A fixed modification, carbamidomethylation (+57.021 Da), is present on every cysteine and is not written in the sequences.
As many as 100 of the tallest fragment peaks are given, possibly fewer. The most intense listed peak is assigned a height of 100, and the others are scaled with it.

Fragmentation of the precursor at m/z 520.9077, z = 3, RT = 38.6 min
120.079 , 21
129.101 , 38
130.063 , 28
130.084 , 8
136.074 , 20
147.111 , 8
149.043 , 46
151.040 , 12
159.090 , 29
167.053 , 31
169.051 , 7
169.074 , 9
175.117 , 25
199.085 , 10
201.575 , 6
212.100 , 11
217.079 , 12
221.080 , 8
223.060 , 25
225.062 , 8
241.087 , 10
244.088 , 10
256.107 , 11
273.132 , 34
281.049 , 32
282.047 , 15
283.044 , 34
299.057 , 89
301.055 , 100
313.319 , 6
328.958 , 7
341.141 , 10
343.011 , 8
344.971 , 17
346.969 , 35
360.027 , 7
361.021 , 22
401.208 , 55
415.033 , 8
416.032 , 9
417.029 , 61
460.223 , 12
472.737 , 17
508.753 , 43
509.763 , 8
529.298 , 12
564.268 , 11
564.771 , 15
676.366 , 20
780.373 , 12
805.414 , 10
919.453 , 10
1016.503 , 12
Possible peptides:
1. NWDEPNEFKPER | very high, 99%
Modified residues: none; Calculated mass: 1559.7005 Da; Backbone bonds with an ion: 7 of 11; Residues the ladder does not order: N1-E4, P10-E11
Peaks accounted for:
mz,ion
120.08,imm. F
159.09,imm. W
175.12,y1
273.13,a2
341.14,int EPN
401.21,y3
460.22,y7²⁺
508.75,y8²⁺
529.30,y4
564.27,y9-H2O²⁺
564.77,y9-NH3²⁺
676.37,y5
805.41,y6
919.45,y7
1016.50,y8

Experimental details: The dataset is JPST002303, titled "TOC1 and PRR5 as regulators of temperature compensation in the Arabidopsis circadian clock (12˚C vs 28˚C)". The origin of the sample is Arabidopsis thaliana. The sample was digested using trypsin. Instrument: Orbitrap Exploris 480; fragmentation: HCD.